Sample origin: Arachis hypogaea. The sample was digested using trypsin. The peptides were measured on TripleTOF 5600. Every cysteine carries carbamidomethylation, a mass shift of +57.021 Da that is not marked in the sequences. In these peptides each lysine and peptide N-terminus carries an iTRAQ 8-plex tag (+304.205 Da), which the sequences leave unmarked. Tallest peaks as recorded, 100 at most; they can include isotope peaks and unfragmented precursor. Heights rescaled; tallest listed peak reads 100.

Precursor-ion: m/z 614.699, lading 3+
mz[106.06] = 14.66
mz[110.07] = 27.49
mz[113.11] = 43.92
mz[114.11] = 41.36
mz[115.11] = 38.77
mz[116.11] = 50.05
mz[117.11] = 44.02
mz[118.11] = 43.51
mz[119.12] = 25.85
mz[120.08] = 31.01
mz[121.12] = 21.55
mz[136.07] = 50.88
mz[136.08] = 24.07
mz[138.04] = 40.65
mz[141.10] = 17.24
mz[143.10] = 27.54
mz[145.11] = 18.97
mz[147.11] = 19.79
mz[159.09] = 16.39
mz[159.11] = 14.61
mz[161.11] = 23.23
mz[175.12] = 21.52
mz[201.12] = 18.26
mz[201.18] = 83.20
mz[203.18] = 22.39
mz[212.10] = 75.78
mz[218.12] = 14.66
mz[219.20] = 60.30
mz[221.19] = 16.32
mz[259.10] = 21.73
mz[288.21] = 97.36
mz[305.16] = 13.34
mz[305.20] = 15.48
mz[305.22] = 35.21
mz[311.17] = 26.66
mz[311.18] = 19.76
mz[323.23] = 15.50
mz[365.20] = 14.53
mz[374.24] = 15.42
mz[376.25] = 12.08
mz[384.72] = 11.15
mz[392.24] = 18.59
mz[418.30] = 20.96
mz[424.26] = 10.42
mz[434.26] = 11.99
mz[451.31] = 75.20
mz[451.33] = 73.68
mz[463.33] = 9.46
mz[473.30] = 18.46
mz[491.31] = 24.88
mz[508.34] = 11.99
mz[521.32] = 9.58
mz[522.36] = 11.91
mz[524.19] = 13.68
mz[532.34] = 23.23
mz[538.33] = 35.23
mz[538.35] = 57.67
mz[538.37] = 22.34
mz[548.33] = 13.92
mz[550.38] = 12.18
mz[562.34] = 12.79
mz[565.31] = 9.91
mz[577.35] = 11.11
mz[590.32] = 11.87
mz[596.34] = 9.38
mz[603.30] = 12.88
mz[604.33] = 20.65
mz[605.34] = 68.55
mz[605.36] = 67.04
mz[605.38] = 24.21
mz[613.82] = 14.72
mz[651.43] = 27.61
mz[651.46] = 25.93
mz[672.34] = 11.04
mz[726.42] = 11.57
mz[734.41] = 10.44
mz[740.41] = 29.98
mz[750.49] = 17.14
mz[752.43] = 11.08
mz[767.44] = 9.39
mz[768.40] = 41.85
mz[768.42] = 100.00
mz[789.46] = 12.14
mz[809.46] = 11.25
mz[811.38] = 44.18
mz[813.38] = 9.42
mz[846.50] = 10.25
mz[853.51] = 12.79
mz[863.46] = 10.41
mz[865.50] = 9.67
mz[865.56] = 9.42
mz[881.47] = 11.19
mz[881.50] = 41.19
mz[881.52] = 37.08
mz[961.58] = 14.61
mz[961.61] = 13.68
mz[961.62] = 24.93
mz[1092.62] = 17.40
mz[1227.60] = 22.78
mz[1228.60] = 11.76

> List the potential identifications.
SVNYLPNVLSK, good, 90%

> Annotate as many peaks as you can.
| m/z | ion |
|---|---|
| 113.11 | reporter |
| 114.11 | reporter |
| 115.11 | reporter |
| 116.11 | reporter |
| 117.11 | reporter |
| 118.11 | reporter |
| 119.12 | reporter |
| 121.12 | reporter |
| 136.07 | immonium Y |
| 311.17 | int. PNV |
| 392.24 | b1 |
| 424.26 | y5-NH3(2+) |
| 451.31 | y1 |
| 463.33 | a2 |
| 473.30 | b2-H2O |
| 491.31 | b2 |
| 521.32 | y2-NH3 |
| 538.35 | y2 |
| 577.35 | a3 |
| 605.36 | b3 |
| 651.43 | y3 |
| 750.49 | y4 |
| 768.42 | b4 |
| 881.50 | b5 |
| 961.61 | y6 |

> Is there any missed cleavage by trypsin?
Count: 0.